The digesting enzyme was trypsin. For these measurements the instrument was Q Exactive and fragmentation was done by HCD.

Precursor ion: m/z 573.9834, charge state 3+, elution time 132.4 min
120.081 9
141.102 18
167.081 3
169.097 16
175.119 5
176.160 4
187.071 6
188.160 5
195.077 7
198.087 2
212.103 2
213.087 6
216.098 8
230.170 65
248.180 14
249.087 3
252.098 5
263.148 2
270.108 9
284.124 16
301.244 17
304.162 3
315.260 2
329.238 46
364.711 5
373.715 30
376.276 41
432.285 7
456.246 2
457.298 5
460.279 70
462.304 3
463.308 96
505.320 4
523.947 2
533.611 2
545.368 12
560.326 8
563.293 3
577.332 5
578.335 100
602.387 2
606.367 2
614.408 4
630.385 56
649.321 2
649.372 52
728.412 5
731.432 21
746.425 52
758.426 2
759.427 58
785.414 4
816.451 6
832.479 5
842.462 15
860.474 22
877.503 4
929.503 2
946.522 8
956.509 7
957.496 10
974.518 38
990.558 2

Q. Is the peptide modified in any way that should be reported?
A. Reportable modification: yes; a TMT 6/10/11-plex tag on the N-terminus and a TMT 6/10/11-plex tag on K12.

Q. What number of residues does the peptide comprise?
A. Peptide length = 12 residues.

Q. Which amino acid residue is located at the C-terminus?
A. K, that is, lysine.

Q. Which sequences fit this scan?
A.
1) (tmt)-VMLGETNPADSK(tmt) | 0.99

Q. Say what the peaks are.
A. 141.102 is internal PA-CO, 169.097 is internal PA, 187.071 is internal GE, 198.087 is internal TN-H2O, 212.103 is internal NP, 216.098 is internal TN, 230.170 is tag ion, 284.124 is internal PAD, 301.244 is a1, 329.238 is b1, 364.711 is y5-H2O 2+, 373.715 is y5 2+, 376.276 is y1, 432.285 is a2, 460.279 is b2, 463.308 is y2, 545.368 is a3, 560.326 is y3-H2O, 578.335 is y3, 602.387 is a4, 630.385 is b4, 649.372 is y4, 728.412 is y5-H2O, 731.432 is a5, 746.425 is y5, 759.427 is b5, 832.479 is a6, 842.462 is b6-H2O, 860.474 is b6, 946.522 is a7, 956.509 is b7-H2O, 957.496 is b7-NH3, 974.518 is b7